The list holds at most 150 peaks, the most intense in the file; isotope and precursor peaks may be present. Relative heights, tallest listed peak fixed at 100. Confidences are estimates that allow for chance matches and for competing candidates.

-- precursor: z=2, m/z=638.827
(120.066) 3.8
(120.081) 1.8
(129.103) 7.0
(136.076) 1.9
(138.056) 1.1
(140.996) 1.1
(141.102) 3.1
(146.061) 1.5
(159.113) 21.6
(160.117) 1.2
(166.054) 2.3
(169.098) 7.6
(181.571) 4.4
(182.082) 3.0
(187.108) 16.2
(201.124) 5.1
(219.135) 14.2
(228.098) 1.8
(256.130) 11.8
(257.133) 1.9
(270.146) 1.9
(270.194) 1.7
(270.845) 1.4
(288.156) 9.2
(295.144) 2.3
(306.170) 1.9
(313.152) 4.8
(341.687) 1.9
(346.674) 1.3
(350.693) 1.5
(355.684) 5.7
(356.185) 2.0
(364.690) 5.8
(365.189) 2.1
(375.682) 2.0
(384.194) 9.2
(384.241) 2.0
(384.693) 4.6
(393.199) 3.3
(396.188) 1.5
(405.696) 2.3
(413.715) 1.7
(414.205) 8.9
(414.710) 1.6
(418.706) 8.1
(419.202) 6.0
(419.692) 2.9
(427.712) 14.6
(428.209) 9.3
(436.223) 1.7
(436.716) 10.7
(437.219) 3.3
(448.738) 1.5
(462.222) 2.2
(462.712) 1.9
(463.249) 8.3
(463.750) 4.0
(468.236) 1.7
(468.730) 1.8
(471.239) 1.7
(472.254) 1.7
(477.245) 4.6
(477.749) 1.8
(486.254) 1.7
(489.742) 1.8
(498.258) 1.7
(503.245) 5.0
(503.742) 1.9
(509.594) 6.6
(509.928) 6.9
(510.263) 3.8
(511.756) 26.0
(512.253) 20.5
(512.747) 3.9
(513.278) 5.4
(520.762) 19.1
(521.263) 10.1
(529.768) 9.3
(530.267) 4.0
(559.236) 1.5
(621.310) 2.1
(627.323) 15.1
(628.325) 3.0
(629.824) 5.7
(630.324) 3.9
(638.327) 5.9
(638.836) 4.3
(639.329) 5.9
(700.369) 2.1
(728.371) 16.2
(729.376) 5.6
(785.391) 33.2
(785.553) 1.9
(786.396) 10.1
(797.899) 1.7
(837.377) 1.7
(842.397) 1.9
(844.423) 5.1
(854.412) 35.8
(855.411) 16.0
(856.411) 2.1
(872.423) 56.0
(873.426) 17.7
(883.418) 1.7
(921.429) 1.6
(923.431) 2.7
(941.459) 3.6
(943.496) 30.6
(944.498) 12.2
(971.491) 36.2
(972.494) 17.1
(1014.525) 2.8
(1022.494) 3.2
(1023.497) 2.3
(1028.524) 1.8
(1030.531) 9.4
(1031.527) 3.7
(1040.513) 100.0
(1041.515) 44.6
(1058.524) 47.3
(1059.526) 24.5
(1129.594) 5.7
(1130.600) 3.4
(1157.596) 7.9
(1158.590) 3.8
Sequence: RINENTGSVSVT - almost certain
Modified residues: none | Monoisotopic mass: 1275.6419 Da | Explained intensity: 76% | Backbone bonds with an ion: 10 of 11 | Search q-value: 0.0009 | Neutral mass: 1275.639 Da | Peptide ends: one end was not made by the enzyme | Order not fixed by the main ion series: R1-I2
Peak annotations: 120.066 [y1 +T], 219.135 [y2 +V], 306.170 [y3 +S], 270.194 [b2 +RI], 384.241 [b3 +N], 513.278 [b4 +E], 627.323 [b5 +N], 728.371 [b6 +T], 364.690 [b6^2+], 785.391 [b7 +G], 393.199 [b7^2+], 872.423 [b8 +S], 436.716 [b8^2+], 971.491 [b9 +V], 486.254 [b9^2+], 1058.524 [b10 +S], 529.768 [b10^2+], 1157.596 [b11 +V], 201.124 [y2-18], 288.156 [y3-18], 355.684 [b6-18^2+], 384.194 [b7-18^2+], 854.412 [b8-18], 427.712 [b8-18^2+], 477.245 [b9-18^2+], 1040.513 [b10-18], 520.762 [b10-18^2+], 943.496 [a9], 1030.531 [a10], 1129.594 [a11], 629.824 [precursor-18^2+], 159.113 [internal-SV-28], 169.098 [internal-SV-18], 187.108 [internal-SV], 160.117 [internal-SV-28 iso1], 356.185 [b6-18^2+ iso1], 365.189 [b6^2+ iso1], 384.693 [b7-18^2+ iso1], 428.209 [b8-18^2+ iso1], 437.219 [b8^2+ iso1], 477.749 [b9-18^2+ iso1], 521.263 [b10-18^2+ iso1], 530.267 [b10^2+ iso1], 628.325 [b5 iso1], 630.324 [precursor-18^2+ iso1], 729.376 [b6 iso1], 786.396 [b7 iso1], 855.411 [b8-18 iso1], 856.411 [b8-18 iso2], 873.426 [b8 iso1], 944.498 [a9 iso1], 972.494 [b9 iso1], 1031.527 [a10 iso1], 1041.515 [b10-18 iso1], 1059.526 [b10 iso1], 1130.600 [a11 iso1], 1158.590 [b11 iso1]

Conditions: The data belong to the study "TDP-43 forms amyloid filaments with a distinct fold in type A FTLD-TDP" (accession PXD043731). The sample derives from Homo sapiens. The proteins underwent chymotrypsin digestion. The instrument was Orbitrap Eclipse, and the fragmentation method was HCD.